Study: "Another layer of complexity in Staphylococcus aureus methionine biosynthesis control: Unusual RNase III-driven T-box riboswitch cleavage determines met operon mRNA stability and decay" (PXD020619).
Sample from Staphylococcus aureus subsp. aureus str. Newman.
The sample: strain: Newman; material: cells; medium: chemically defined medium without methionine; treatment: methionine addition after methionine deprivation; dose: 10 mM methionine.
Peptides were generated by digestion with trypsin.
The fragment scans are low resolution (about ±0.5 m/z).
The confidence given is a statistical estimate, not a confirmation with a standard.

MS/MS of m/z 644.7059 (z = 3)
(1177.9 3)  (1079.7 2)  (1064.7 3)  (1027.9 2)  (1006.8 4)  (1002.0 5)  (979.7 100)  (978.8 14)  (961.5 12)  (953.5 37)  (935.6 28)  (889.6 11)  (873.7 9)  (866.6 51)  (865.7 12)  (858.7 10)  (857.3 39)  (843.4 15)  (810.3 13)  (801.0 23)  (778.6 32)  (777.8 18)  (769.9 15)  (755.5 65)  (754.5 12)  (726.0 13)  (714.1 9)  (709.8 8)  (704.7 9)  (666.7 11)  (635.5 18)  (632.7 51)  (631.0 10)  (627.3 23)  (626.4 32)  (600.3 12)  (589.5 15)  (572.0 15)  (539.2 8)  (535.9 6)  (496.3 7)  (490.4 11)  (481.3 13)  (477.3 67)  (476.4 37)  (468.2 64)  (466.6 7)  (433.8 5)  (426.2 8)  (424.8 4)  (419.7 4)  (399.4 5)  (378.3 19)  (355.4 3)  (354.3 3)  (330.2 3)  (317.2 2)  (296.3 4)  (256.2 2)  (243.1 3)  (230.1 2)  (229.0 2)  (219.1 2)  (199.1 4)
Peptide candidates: {"ISLSIK[Label:13C(6)15N(2)]DTLPTPFENIK[Label:13C(6)15N(2)]": 0.99}
Modifications: a heavy SILAC label on K6 and a heavy SILAC label on K17 | Molecular formula: C76[13C]12H146N16[15N]4O27 | Share of listed intensity explained: 47% | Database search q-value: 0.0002 | Source protein: Small ribosomal subunit protein bS1 (rpsA, Q99U14) | Residues: 257-273 | Organism: Staphylococcus aureus | Precursor neutral mass: 1931.096 Da
Labelled peaks: 979.7 is b9; 477.3 is y8(2+); 755.5 is y6; 866.6 is b8 or y15(2+); 953.5 is y8; 935.6 is y8-H2O; 801.0 is y14-H2O(2+); 378.3 is y6(2+); 589.5 is b11(2+); 481.3 is b9-H2O(2+); 810.3 is y14(2+); 889.6 is b16(2+); 490.4 is b9(2+); 539.2 is b10(2+); 709.8 is y12(2+); 496.3 is b5-H2O; 433.8 is b8(2+); 424.8 is b8-H2O(2+); 296.3 is b3-H2O; 1177.9 is b11; 256.2 is y4(2+)